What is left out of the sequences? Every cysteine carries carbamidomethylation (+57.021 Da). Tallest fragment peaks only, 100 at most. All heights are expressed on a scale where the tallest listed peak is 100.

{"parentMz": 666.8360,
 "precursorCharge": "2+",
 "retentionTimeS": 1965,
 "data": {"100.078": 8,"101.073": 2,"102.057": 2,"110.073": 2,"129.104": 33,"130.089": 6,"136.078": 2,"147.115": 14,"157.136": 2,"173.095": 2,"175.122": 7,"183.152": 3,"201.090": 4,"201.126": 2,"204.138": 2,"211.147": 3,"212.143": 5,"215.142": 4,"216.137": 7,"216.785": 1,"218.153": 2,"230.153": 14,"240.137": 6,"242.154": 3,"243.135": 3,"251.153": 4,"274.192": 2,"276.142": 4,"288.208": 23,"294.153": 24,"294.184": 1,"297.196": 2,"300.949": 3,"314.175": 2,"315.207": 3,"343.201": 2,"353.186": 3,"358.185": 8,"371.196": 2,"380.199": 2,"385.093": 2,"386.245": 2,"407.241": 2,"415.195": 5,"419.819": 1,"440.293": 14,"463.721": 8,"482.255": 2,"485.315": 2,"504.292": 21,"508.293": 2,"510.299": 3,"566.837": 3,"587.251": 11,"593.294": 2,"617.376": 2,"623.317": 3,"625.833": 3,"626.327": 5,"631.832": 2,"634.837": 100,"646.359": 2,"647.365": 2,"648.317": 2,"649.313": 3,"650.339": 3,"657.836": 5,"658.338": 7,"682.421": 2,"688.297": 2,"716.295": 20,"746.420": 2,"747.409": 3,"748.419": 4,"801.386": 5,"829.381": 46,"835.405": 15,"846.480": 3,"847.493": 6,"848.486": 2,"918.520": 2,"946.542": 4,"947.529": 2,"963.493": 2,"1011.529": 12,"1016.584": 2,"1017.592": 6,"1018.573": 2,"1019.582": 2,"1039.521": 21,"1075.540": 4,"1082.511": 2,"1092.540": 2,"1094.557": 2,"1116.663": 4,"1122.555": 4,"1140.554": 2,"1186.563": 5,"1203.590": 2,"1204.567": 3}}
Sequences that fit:
1) REEGDELPIM[Oxidation]K: 99%
PTMs: oxidation on M10
Monoisotopic mass: 1331.6391 Da
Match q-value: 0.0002
From protein: Fe-S cluster assembly ATPase SufC (sufC, A0A291KH10)
Location: 111-121
Protein's organism: Brochothrix thermosphacta
Annotated peaks: 102.057: imm(E), 129.104: y1-H2O, 130.089: y1-NH3, 147.115: y1, 230.153: y2-CH4SO, 276.142: y2-H2O, 294.153: y2, 358.185: PIM[Oxidation] internal, 407.241: y3, 415.195: b3, 440.293: y4-CH4SO, 463.721: b8(2+), 504.292: y4, 587.251: b5, 617.376: y5, 634.837: parent-CH4SO(2+), 657.836: parent-H2O(2+), 658.338: parent-H2O(2+)+i, 682.421: y6-CH4SO, 688.297: a6, 716.295: b6, 746.420: y6, 801.386: a7, 829.381: b7, 1011.529: a9, 1039.521: b9, 1122.555: b10-CH4SO, 1186.563: b10
Likely co-fragmented peptide: SKVAVVTGSAGGLGK (2+, m/z 665.90): 204.138: y2, 216.137: b2, 315.207: b3, 386.245: b4, 485.315: b5, 646.359: y8, 747.409: y9, 846.480: y10, 1016.584: y12

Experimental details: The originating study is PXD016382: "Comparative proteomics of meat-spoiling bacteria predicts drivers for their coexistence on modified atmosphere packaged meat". Protein cleavage by trypsin. Instrument used: Q Exactive HF-X. Fragmentation used: HCD.